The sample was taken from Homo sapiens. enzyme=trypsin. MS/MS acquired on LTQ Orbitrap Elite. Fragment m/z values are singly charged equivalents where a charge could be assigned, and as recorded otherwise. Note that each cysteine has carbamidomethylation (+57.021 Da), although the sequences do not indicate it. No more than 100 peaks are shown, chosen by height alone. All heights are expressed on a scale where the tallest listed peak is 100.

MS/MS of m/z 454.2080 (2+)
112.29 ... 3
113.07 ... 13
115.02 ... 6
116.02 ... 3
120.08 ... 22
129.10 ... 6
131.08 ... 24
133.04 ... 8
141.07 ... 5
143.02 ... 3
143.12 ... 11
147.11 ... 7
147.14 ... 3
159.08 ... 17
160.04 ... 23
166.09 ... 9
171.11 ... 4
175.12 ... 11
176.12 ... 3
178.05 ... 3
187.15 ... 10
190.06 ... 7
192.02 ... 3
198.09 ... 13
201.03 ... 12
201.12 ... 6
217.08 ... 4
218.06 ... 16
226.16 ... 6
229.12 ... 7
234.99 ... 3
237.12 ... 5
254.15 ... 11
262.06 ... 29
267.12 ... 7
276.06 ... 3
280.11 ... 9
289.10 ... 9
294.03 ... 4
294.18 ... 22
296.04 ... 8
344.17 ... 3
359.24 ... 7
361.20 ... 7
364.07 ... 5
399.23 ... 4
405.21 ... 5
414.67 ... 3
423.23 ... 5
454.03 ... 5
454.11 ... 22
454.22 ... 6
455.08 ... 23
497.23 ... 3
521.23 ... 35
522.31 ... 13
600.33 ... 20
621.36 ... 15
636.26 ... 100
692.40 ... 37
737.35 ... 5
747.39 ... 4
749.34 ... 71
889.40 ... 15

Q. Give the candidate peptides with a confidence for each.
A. GTLDCWR [almost certain]

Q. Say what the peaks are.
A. y4 = 636.26, y5 = 749.34, y3 = 521.23, a2 = 131.08, b2 = 159.08, y1 = 175.12, b3-18 = 254.15, imm C(cam) = 133.04, y2 = 361.20, b2-18 = 141.07, y2-17 = 344.17, y1 iso1 = 176.12

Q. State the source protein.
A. ADP/ATP translocase 2 (SLC25A5, P05141), residues 253 to 259.

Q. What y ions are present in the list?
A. y1, y2, y3, y4 and y5.

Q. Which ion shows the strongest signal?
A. The signal at m/z 636.26 corresponds to y4, namely the last 4 residues (DCWR), charge 1+.

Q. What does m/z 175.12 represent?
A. The peak at m/z 175.12 is assigned to y1, which represents the last residue (R), charge 1+.